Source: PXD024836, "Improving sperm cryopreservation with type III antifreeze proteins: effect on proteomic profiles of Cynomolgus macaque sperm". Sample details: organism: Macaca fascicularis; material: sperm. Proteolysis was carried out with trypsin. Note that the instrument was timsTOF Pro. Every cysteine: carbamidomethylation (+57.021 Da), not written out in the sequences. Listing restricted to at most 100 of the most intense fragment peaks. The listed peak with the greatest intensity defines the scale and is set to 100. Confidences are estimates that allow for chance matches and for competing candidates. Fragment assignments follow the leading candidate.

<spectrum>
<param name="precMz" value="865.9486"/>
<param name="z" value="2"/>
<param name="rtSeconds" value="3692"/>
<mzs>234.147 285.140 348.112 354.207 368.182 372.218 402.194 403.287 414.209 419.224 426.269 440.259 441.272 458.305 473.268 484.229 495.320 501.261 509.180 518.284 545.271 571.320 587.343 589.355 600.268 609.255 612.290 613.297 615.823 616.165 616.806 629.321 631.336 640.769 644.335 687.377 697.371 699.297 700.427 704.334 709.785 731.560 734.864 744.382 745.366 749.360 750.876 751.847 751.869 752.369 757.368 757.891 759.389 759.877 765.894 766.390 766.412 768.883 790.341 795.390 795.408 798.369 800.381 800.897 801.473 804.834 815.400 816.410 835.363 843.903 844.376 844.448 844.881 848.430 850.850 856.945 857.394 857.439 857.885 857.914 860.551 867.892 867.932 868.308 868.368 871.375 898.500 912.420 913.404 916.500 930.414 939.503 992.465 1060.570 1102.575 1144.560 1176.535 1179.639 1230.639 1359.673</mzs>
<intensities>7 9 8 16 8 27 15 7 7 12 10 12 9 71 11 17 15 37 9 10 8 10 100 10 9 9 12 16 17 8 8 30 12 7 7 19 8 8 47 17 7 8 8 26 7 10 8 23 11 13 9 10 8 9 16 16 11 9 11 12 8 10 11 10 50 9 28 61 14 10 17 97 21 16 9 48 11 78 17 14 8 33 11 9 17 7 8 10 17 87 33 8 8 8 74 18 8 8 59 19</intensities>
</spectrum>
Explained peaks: 458.305 -> y_4 | 587.343 -> y_5 | 700.427 -> y_6 | 801.473 -> y_7 | 916.500 -> y_8 | 1102.575 -> y_9 | 1230.639 -> y_10 | 615.823 -> y_10(2+) | 1359.673 -> y_11 | 765.894 -> y_12(2+) | 816.410 -> y_13(2+) | 372.218 -> b_3 | 501.261 -> b_4 | 629.321 -> b_5 | 815.400 -> b_6 | 930.414 -> b_7 | 1144.560 -> b_9 | 441.272 -> y_4-17 | 898.500 -> y_8-18 | 757.368 -> y_12-17(2+) | 354.207 -> b_3-18 | 484.229 -> b_4-17 | 612.290 -> b_5-17 | 798.369 -> b_6-17 | 912.420 -> b_7-18 | 913.404 -> b_7-17 | 473.268 -> a_4 | 856.945 -> precursor-18(2+) | 857.439 -> precursor-17(2+) | 402.194 -> int. TK[Carbamyl]E | 766.390 -> y_12(2+) iso1
Rank 1: VTK[Carbamyl]EQWDTIEGLIR
Certainty: probable
Could also be: nothing close
Molecular formula: C76H123N21O25; Error: -10.0 ppm; Intensity explained: 55%; Measured neutral mass: 1729.883 Da